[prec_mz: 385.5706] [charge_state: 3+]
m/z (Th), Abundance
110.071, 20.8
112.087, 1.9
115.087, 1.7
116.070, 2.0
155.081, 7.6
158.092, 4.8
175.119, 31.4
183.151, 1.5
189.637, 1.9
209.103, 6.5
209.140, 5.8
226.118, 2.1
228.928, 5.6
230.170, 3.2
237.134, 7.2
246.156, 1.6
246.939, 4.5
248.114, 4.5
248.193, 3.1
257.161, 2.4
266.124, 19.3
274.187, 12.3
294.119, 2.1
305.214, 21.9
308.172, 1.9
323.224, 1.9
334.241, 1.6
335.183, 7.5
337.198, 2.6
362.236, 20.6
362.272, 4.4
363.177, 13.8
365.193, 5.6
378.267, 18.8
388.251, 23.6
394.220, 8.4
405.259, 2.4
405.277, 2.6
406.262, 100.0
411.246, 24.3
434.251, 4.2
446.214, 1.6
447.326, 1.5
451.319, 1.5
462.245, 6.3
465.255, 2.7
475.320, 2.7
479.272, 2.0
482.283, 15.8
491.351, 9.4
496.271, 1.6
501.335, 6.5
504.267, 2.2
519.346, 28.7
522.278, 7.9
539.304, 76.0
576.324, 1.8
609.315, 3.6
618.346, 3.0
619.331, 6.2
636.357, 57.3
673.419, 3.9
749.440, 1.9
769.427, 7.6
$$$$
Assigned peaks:
y1 +R	175.12
y2 +V	274.19
y3 +H	411.25
y4 +A	482.28
y5 +G	539.30
y6 +P	636.36
y7 +L	749.44
b1 +(tmtpro)-T	406.26
b2 +L	519.35
b4 +PG	673.42
y1-NH3	158.09
y2-NH3	257.16
y3-NH3	394.22
y4-NH3	465.26
y5-NH3	522.28
y6-NH3	619.33
b2-H2O	501.34
a1	378.27
a2	491.35
internal PG	155.08
internal AH	209.10
internal HV-CO	209.14
internal PGA	226.12
internal HV	237.13
internal GAH	266.12
internal AHV	308.17
internal PGAH	363.18
internal GAHV	365.19
internal PGAHV	462.25
immonium H	110.07
immonium R-NH3	112.09
whole tag	305.21
Putative IDs:
  (tmtpro)-TLPGAHVR (99%)
Molecular formula: C45[13C]7H88N14[15N]2O13
Precursor error: +0.6 ppm
Cleavages seen: 7 of 7
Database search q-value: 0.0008
Protein match: Collagen alpha-6(VI) chain (Col6a6, Q8C6K9)
Position in protein: 1856-1863
Organism: Mus musculus
Stretches of unproven order: none

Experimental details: Species of origin: Mus musculus. Conditions of this sample: strain: C57BL/6J; genotype: wild type; mixed in run: ages 6, 15, 24 and 30 months. Proteins were proteolysed with trypsin. Instrument used: Orbitrap Fusion Lumos.